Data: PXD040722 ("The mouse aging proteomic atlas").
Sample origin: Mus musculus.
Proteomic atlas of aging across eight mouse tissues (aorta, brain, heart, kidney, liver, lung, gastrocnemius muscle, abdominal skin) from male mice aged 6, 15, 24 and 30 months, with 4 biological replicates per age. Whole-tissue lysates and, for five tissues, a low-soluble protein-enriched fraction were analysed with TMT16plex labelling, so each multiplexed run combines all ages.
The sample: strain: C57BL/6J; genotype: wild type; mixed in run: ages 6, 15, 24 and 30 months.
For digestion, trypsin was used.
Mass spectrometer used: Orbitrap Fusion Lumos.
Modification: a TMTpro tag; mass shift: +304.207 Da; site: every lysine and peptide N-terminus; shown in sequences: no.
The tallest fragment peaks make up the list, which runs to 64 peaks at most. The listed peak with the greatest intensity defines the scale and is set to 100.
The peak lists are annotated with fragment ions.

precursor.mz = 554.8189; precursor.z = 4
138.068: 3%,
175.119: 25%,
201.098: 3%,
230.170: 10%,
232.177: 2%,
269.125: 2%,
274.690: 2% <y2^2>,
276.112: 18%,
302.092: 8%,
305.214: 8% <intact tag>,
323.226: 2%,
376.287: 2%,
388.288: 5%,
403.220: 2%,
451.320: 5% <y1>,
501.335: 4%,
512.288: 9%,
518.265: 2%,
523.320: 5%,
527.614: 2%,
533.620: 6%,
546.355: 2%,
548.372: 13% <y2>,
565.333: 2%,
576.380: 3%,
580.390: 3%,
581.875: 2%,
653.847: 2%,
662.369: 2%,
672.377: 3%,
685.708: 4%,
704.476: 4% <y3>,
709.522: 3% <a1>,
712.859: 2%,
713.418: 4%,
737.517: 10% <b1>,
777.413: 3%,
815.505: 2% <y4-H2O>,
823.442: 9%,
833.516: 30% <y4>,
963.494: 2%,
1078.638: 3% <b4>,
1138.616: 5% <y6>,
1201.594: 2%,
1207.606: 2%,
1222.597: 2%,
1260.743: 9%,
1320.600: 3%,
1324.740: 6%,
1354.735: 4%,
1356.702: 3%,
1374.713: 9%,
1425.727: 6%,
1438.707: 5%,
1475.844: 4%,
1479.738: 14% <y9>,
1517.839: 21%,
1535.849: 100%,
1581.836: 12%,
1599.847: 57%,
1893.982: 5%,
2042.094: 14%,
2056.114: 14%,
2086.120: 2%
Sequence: KPEDW[Trp->Kynurenin]DERPK, 0.90
Modified residues: oxidation to kynurenine on W5; Formula: C80[13C]21H161N19[15N]6O29; Precursor mass error: +2.1 ppm; Matched intensity: 19%; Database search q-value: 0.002; Protein: Calnexin (Canx, P35564); Order taken from the database: P2-D4, W5-D6